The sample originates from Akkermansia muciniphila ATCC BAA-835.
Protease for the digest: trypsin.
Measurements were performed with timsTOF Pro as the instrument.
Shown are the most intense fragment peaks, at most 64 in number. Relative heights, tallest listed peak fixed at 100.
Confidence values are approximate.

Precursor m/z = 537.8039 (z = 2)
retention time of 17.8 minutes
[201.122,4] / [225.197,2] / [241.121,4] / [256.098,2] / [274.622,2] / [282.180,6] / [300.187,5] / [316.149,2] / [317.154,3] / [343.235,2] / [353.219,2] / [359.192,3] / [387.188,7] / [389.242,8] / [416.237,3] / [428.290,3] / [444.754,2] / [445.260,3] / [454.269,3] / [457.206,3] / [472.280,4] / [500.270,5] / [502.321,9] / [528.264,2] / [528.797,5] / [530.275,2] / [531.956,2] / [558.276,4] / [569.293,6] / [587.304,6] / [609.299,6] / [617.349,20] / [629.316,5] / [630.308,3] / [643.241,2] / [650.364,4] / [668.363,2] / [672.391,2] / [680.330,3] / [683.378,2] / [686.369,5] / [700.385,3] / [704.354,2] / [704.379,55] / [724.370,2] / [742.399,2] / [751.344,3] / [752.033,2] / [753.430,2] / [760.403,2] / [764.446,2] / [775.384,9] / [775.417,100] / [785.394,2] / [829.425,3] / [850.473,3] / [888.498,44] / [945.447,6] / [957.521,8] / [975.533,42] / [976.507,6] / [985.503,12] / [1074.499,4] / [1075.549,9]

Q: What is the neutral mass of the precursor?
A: Subtract 1.00728 from the m/z and multiply the result by 2: 1073.593 Da.

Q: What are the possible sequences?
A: VSLASDLLEK
ID confidence: 99%

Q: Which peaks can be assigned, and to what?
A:
internal-SL 201.12
b3-H2O 282.18
b3 300.19
internal-SDL 316.15
b4-H2O 353.22
internal-SLAS 359.19
internal-LASD 387.19
y3 389.24
y8^2 444.75
y4 502.32
precursor-H2O^2 528.80
y5 617.35
b7-H2O 668.36
b7 686.37
y6 704.38
y7 775.42
y8 888.50
y9-H2O 957.52
y9 975.53

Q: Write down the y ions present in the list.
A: y3, y4, y5, y6, y7, y8 and y9.